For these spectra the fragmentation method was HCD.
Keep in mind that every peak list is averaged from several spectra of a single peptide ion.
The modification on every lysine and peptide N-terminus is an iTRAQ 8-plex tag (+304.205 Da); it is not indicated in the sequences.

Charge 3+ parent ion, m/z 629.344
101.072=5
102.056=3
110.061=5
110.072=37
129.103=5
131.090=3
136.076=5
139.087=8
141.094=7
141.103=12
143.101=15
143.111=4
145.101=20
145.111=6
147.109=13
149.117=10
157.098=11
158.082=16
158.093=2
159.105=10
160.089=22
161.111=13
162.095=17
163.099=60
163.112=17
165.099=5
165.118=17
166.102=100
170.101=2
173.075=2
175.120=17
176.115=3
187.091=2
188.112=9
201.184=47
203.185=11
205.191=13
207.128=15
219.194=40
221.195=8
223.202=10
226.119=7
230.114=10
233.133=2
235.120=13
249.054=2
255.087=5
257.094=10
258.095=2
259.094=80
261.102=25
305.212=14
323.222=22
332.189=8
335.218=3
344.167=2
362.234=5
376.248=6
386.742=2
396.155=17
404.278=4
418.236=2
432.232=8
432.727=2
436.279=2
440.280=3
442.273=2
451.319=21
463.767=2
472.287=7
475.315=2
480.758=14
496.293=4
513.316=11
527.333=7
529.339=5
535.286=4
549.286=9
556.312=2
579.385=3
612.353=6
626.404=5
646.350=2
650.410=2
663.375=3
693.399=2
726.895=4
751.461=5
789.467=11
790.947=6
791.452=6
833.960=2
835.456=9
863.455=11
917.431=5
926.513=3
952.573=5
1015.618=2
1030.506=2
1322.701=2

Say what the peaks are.
175.120 = y1 +R; 513.316 = y4 +PQL; 626.404 = y5 +L; 789.467 = y6 +Y; 926.513 = y7 +H; 463.767 = y7++; 663.375 = b3 +RSD; 332.189 = b3++; 863.455 = b5 +AE; 432.232 = b5++; 480.758 = b6++ +P; 549.286 = b7++ +H; 158.093 = y1-NH3; 496.293 = y4-NH3; 646.350 = b3-NH3; 726.895 = b10-H2O++; 835.456 = a5; 101.072 = imm. Q; 102.056 = imm. E; 110.072 = imm. H; 136.076 = imm. Y; 305.212 = whole tag; 432.727 = b5++ 13C

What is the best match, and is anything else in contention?
RSDAEPHYLPQLR (prob. 0.99)

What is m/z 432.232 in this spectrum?
The signal at m/z 432.232 is annotated b5++: the first 5 residues (RSDAE), charge 2+.

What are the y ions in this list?
y1, y4, y5, y6 and y7.

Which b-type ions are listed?
b3, b5, b6 and b7.